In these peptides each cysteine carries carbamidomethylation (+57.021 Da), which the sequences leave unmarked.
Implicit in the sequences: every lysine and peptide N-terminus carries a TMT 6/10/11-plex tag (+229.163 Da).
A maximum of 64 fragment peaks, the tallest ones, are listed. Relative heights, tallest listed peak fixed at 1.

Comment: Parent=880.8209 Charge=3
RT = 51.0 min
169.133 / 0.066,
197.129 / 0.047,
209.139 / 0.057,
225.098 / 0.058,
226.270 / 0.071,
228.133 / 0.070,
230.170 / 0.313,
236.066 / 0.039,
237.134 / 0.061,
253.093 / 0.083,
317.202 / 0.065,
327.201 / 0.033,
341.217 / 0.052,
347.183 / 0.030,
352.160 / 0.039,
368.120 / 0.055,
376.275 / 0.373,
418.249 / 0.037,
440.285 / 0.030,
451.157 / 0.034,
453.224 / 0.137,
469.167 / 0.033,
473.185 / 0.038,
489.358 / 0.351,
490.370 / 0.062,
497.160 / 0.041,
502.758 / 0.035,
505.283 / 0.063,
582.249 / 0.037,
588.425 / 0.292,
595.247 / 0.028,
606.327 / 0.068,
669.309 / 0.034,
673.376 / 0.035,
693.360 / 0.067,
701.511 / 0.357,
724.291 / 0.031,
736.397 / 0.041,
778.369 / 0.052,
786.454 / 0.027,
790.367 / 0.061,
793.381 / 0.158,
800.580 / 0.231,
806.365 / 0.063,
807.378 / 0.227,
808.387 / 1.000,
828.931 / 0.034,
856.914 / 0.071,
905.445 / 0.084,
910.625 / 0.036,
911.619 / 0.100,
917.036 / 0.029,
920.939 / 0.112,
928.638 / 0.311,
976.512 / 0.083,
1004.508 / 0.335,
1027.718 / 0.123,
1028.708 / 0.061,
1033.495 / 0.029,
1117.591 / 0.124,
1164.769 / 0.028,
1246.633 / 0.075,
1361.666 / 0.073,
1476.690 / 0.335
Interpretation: STSTSDPVIEDDHVQVLVLK
How sure: 99%
Mass error: -0.6 ppm
Explained intensity: 83%
Cleavages seen: 19 of 19
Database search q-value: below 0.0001
Protein: F-box only protein 38 (FBXO38, Q6PIJ6)
Neutral mass: 2639.441 Da
Order not fixed by the main ion series: none
Peak labels:
m/z 808.39: b6
m/z 376.28: y1
m/z 701.51: y4
m/z 489.36: y2
m/z 1004.51: b8
m/z 1476.69: b12
m/z 230.17: cleaved tag
m/z 928.64: y6
m/z 588.43: y3
m/z 800.58: y5
m/z 807.38: b13++
m/z 1117.59: b9
m/z 920.94: b15++
m/z 911.62: y6-NH3
m/z 905.45: b7
m/z 976.51: a8
m/z 253.09: int DH
m/z 1246.63: b10
m/z 1361.67: b11
m/z 856.91: b14++
m/z 228.13: int VQ
m/z 606.33: b4
m/z 693.36: b5
m/z 169.13: int PV-CO
m/z 317.20: b1
m/z 505.28: b3
m/z 237.13: int HV
m/z 225.10: int DH-CO
m/z 209.14: int HV-CO
m/z 368.12: int DDH
m/z 341.22: int QVL
m/z 197.13: int PV
m/z 497.16: int EDDH
m/z 352.16: int DHV
m/z 473.19: int IEDD
m/z 418.25: b2
m/z 669.31: int PVIEDD
m/z 327.20: int VQV
m/z 440.29: int VQVL
m/z 917.04: y14++
m/z 1164.77: y8

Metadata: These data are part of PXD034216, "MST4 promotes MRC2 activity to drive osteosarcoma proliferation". The sample was sourced from Homo sapiens. Cell pellets lysed in SDT buffer, FASP trypsin digestion, TMT 6-plex labelling, high-pH reverse-phase fractionation, nanoLC C18 separation, Orbitrap data-dependent top10 HCD acquisition in positive mode. Experimental condition: strain: SaOS-2; material: osteosarcoma cells; tmt mix: MST4 overexpression and empty vector control, three replicates each. Proteins were subjected to digestion with trypsin. Instrument: Orbitrap Fusion (fragmentation by HCD).